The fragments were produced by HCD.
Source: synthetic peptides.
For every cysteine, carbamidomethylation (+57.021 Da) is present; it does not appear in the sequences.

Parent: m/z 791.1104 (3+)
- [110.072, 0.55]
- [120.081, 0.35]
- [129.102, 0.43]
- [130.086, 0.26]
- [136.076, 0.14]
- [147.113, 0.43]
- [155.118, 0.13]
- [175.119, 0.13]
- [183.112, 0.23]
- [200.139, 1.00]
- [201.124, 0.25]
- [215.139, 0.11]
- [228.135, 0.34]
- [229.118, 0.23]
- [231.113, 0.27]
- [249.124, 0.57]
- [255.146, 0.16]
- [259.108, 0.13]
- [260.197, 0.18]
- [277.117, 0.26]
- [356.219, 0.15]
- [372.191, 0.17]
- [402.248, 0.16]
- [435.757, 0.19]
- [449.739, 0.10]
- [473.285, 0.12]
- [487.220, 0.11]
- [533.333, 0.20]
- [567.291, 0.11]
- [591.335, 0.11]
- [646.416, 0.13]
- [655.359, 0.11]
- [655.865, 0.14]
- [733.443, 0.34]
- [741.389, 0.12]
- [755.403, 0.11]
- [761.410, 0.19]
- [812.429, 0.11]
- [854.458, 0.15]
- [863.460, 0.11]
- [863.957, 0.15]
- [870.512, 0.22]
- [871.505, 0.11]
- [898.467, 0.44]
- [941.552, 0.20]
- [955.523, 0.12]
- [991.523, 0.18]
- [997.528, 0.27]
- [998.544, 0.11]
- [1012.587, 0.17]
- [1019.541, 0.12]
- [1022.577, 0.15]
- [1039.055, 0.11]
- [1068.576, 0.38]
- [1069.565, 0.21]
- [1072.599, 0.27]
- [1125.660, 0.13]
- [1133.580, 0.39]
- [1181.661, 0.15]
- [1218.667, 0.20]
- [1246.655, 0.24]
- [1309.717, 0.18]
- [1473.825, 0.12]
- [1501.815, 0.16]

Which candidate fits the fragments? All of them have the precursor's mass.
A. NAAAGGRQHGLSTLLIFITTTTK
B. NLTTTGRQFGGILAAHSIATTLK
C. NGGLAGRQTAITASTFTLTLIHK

Option B: NLTTTGRQFGGILAAHSIATTLK. In terms of matched b and y ions, the counts are 3 for A, 19 for B and 1 for C.

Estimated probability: 99%
Peaks accounted for: 110.07 is immonium H, 120.08 is immonium F, 129.10 is y1-H2O, 130.09 is y1-NH3, 147.11 is y1, 183.11 is internal SI-H2O, 200.14 is a2, 201.12 is internal SI, 215.14 is internal LT, 228.14 is b2, 260.20 is y2, 435.76 is y8²⁺, 533.33 is y5, 567.29 is b11²⁺, 646.42 is y6, 733.44 is y7, 854.46 is b8-H2O, 863.46 is b17²⁺, 863.96 is b17²⁺+i, 870.51 is y8, 941.55 is y9, 955.52 is b19²⁺, 997.53 is b20-NH3²⁺, 1012.59 is y10, 1019.54 is b9, 1072.60 is y21²⁺, 1125.66 is y11, 1133.58 is b11, 1218.67 is a12, 1246.66 is b12, 1473.83 is a15, 1501.82 is b15